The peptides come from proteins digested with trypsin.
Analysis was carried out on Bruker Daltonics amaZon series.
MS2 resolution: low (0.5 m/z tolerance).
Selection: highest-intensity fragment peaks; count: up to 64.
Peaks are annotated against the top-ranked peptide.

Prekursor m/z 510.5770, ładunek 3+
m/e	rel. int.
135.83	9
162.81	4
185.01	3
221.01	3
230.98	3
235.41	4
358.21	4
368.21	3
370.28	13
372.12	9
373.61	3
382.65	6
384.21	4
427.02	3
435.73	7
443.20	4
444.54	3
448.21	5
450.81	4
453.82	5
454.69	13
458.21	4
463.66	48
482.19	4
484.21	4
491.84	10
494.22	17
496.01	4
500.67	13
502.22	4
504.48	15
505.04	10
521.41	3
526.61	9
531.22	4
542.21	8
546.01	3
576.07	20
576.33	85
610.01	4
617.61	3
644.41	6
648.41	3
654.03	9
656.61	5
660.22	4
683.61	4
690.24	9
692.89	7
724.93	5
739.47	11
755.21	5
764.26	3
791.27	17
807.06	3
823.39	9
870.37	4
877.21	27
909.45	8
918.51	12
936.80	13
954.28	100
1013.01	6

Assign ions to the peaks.
y5 576.33, y6 +Y 739.47, y6(2+) 370.28, y7 +M 870.37, y7(2+) 435.73, y8(2+) +E 500.67, b4 531.22, b5 +E 660.22, b6 +M 791.27, b7 +Y 954.28, b8(2+) +P 526.61, y9-17(2+) or y9-18(2+) 542.21, precursor-18(3+) 504.48

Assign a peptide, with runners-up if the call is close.
YEHTEMYPNFAK (98%)

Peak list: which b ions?
b4, b5, b6, b7 and b8.

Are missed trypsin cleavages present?
No missed cleavages.

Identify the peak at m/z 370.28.
The annotation at m/z 370.28 is y6(2+), which stands for the last 6 residues (YPNFAK), charge 2+.